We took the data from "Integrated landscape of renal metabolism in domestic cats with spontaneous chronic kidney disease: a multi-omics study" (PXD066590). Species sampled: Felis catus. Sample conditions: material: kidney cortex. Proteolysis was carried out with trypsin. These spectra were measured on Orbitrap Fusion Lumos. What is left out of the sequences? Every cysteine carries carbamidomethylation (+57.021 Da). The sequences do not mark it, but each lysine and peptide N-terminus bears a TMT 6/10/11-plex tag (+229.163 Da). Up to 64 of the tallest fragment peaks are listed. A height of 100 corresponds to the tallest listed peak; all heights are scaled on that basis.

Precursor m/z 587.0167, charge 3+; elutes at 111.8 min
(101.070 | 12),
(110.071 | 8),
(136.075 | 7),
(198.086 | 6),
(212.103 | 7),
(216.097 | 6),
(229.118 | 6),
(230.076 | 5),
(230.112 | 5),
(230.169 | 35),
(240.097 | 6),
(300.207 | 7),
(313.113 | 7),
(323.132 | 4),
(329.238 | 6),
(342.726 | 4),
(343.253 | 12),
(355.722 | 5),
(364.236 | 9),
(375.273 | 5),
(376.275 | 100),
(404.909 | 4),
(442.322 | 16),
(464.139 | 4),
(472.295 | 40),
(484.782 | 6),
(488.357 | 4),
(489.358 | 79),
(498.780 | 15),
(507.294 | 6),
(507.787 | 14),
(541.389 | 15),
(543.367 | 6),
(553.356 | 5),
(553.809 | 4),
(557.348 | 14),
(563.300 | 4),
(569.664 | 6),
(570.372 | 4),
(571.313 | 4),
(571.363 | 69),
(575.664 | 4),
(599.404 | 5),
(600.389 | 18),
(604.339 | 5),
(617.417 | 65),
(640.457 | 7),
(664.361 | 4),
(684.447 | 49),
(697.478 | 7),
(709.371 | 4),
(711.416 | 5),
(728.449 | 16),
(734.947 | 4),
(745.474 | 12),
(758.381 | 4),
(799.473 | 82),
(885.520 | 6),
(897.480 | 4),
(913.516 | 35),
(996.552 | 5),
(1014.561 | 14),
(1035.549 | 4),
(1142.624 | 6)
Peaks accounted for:
376.28 y1 +K
489.36 y2 +L
617.42 y3 +Q
745.47 y4 +Q
343.25 b1 +I
472.30 b2 +E
571.36 b3 +V
684.45 b4 +L
799.47 b5 +D
913.52 b6 +N
1014.56 b7 +T
1142.62 b8 +Q
599.40 y3-H2O
600.39 y3-NH3
728.45 y4-NH3
553.36 b3-H2O
996.55 b7-H2O
543.37 a3
885.52 a6
198.09 internal-NT-H2O
212.10 internal-TQ-H2O
216.10 internal-NT
229.12 internal-EV
230.08 internal-DN
230.11 internal-TQ
101.07 immonium Q
230.17 cleaved tag
Assignment: IEVLDNTQQLK
Conf.: confident, 99%
PTMs: only the fixed ones
Elemental formula: C72[13C]8H137N17[15N]2O24
Calculated monoisotopic mass: 1758.0293 Da
Source protein: phenylalanine 4-monooxygenase (PAH, A0ABI7Y261)
Protein positions: 420-430
Taxon: Felis catus
Measured neutral mass: 1758.028 Da
Order taken from the database: none